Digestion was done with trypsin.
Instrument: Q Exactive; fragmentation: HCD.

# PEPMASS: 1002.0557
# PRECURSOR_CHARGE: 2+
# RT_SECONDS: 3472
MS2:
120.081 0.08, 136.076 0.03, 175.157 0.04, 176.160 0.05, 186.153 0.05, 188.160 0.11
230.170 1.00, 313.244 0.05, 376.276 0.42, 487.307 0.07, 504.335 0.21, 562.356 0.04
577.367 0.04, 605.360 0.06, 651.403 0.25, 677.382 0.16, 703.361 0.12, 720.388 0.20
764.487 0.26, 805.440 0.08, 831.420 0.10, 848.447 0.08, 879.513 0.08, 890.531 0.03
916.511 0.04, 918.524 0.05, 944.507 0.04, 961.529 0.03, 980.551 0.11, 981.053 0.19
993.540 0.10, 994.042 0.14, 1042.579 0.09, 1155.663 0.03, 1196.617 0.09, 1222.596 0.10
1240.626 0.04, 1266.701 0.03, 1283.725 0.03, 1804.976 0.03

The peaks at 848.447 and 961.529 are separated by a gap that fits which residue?
A residue mass of 113.084, that of leucine or isoleucine (L/I), matches the observed gap of 113.082.

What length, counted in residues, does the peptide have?
11 residues.

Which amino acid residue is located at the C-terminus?
Lysine, symbol K.

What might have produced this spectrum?
(tmt)-FK(succ)DQIYDIFQK(tmt), probability 90%

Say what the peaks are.
376.276	y1
504.335	y2
651.403	y3
764.487	y4
879.513	y5
1042.579	y6
1155.663	y7
1283.725	y8
848.447	b4
961.529	b5
487.307	y2-NH3
1266.701	y8-NH3
831.420	b4-NH3
1222.596	b7-NH3
993.540	precursor-NH3(2+)
120.081	imm(F)
136.076	imm(Y)
230.170	whole tag
994.042	precursor-NH3(2+) 13C

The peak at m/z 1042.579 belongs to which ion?
m/z 1042.579 corresponds to y6, i.e. the last 6 residues (YDIFQK), charge 1+.

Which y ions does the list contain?
y1, y2, y3, y4, y5, y6, y7 and y8.

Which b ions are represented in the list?
b4 and b5.

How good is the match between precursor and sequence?
The theoretical value, m/z 1002.0481, yields a relative error of +7.5 ppm.